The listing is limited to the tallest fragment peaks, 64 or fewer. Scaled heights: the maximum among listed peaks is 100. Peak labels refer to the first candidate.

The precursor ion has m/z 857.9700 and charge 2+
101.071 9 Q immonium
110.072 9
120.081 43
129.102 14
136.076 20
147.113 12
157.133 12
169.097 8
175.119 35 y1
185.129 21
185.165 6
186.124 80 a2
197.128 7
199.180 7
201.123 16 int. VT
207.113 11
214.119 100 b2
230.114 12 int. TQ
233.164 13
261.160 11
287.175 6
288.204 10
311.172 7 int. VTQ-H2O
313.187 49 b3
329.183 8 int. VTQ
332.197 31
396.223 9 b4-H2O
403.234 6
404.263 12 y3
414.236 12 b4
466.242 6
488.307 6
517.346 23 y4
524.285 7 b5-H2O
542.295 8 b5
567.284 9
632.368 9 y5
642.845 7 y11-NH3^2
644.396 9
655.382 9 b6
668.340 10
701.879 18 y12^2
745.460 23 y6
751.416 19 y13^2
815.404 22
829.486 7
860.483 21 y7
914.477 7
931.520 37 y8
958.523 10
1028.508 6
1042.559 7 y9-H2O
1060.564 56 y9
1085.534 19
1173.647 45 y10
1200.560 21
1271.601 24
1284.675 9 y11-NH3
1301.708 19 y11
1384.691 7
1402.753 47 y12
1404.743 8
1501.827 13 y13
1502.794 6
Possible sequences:
1. NVVTQLEADLDITKR: 99%
Molecular formula: C73H127N21O26; Error: -0.4 ppm; Intensity explained: 63%; Residues whose order the peaks leave open: N1-V2, T13-K14

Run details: Sample origin: Homo sapiens. Conditions of this sample: material: ejaculated spermatozoa. Proteins were cut into peptides with trypsin. Fragmentation | HCD.